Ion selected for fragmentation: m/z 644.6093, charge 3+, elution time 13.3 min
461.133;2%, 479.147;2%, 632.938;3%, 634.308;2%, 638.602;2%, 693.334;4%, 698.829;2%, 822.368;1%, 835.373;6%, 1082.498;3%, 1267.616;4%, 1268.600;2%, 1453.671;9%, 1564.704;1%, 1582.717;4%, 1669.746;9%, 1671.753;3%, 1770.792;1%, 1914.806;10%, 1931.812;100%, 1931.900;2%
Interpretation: M[Oxidation]DN[Deamidated]TNAFTNAWKDAC[Carbamidomethyl]R
Estimated confidence: 65%
Other contenders: anything else [35%]
Measured neutral mass: 1930.806 Da
Matched peaks:
461.133;2% (b(4)-18), 479.147;2% (b(4)), 632.938;3% (?), 634.308;2% (?), 638.602;2% (precursor-18^3), 693.334;4% (?), 698.829;2% (?), 822.368;1% (?), 835.373;6% (?), 1082.498;3% (?), 1267.616;4% (?), 1268.600;2% (y(10)), 1453.671;9% (y(12)), 1564.704;1% (?), 1582.717;4% (?), 1669.746;9% (y(14)), 1671.753;3% (?), 1770.792;1% (?), 1914.806;10% (?), 1931.812;100% (precursor), 1931.900;2% (?)

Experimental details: The sample is from Arabidopsis thaliana. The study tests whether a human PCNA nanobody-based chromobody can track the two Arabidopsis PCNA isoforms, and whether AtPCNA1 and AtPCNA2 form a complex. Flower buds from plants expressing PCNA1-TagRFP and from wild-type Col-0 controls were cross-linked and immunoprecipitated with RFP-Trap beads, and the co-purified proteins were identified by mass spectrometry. Buds cross-linked with formaldehyde, nuclear extract sonicated, RFP-Trap magnetic agarose immunoprecipitation, Laemmli elution, methanol precipitation, DTT/iodoacetamide, trypsin digestion; nanoElute 2 with Aurora 25 cm C18 column, 70-min gradient, timsTOF Pro 2 DDA. Sample details: material: flower buds; genotype: pPCNA1-PCNA1-TagRFP expressing; treatment: pull-down with RFP-Trap; extract: formaldehyde cross-linked RFP-Trap immunoprecipitate. The digest was prepared with trypsin. Run on timsTOF Pro 2.